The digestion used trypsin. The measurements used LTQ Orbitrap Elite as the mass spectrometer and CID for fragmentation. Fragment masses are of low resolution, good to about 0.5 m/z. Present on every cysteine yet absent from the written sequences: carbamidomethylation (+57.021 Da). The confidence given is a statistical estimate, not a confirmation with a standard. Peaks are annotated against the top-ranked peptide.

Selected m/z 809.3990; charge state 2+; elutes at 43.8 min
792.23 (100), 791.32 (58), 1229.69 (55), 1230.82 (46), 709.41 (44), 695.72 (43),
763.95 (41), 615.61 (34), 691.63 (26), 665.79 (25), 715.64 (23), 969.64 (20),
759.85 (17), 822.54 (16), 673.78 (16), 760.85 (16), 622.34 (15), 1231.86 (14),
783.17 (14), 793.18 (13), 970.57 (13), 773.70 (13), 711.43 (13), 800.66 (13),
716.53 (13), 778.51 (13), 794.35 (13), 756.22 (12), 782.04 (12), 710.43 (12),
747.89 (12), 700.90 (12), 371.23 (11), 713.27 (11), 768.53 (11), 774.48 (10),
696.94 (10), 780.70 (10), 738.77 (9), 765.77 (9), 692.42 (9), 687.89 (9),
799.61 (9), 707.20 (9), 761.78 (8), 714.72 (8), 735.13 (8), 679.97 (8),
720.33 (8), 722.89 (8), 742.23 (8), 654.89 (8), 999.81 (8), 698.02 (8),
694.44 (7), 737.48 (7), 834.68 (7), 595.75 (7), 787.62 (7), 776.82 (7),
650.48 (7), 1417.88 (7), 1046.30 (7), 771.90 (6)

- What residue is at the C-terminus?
  The residue is arginine (R).

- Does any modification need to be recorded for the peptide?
  None.

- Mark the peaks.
  622.34 is y5 | 709.41 is y6 +S | 822.54 is y7 +L | 969.64 is y8 +F | 1229.69 is y10 +PY | 615.61 is y10(2+) | 1417.88 is y12 +ST | 371.23 is b4-H2O | 778.51 is b7-H2O | 800.66 is parent-H2O(2+) | 710.43 is y6 isotope | 970.57 is y8 isotope | 1230.82 is y10 isotope

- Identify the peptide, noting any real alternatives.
  SLSTPYFLSGENFR
Probability: 99%

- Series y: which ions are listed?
  y5, y6, y7, y8, y10 and y12.

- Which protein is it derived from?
  Helicase loader (dnaI, A0A0U1MMS5), residues 298 to 311; number of other genes with the same peptide: 3.